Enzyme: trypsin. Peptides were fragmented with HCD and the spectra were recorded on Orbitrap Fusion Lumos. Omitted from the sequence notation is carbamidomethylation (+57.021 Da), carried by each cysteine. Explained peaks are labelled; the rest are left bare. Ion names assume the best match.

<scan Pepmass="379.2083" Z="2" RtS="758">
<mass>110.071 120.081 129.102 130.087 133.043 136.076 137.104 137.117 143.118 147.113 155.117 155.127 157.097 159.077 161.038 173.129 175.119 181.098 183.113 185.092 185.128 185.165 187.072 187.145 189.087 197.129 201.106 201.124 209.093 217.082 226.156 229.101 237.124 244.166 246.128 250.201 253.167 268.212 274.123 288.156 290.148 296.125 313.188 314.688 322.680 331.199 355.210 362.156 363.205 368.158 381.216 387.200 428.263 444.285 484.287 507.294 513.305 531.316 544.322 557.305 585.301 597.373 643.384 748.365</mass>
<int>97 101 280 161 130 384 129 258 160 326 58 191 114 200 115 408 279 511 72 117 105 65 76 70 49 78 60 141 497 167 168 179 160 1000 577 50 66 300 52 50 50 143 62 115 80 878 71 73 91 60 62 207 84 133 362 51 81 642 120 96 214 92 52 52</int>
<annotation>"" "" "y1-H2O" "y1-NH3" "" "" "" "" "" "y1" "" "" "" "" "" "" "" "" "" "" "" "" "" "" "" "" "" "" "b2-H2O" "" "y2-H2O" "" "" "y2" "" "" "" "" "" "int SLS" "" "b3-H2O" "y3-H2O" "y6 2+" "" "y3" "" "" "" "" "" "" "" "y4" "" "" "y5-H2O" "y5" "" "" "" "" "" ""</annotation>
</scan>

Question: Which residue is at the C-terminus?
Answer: Lysine (K)

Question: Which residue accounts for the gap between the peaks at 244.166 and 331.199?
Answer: The spacing comes out at 87.033. That corresponds to serine (S), residue mass 87.032.

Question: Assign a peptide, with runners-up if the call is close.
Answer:
1) EPSLSPK	99%

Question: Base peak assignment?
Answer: The ion observed at m/z 244.166 is y2. It represents the last 2 residues (PK), charge 1+.

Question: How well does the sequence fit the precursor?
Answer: We calculate m/z 379.2082, so the error is +0.4 ppm.